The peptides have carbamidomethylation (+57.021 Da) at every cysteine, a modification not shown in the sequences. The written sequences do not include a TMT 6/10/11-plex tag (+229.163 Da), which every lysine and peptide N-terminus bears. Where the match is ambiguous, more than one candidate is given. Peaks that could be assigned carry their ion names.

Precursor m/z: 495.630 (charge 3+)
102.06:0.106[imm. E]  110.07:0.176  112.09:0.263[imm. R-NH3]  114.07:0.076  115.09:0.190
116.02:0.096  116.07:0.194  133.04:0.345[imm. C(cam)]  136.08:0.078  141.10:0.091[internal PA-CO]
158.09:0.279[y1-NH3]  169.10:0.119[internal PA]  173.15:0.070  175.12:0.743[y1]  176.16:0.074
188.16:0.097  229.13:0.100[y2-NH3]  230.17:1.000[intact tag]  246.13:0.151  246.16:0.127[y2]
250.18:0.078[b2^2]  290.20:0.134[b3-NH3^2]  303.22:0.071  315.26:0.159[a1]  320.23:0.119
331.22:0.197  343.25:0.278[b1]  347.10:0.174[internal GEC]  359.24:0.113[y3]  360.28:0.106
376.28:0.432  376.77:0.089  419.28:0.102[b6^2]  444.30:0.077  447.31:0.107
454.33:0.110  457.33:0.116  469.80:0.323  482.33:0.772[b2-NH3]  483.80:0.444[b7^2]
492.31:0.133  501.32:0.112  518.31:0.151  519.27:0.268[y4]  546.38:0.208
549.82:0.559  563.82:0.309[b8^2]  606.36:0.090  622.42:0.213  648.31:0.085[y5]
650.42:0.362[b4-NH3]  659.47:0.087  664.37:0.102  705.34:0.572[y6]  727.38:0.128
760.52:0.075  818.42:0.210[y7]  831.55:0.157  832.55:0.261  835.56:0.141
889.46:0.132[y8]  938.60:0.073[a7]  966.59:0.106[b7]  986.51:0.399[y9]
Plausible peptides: {"LRPALGECLAR": "probable"}
Formula: C61[13C]4H114N19[15N]O17S; Theoretical neutral mass: 1483.8496 Da; Backbone bonds with an ion: 10 of 10; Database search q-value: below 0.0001; Taxon: Mus musculus; Residues the ladder does not order: none

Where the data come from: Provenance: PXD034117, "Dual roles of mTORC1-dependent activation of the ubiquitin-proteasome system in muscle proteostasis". Taxon: Mus musculus. Gastrocnemius or tibialis anterior lysed in SDC, trypsin digested, TMT 10-plex labeled, high-pH fractionated into 12 fractions; nanoLC (EASY-nLC 1000, C18, 90 min gradient) on Q Exactive HF, HCD. Sample details: material: skeletal muscle. Digestion of the proteins employed trypsin. Measurements were performed with Q Exactive HF as the instrument.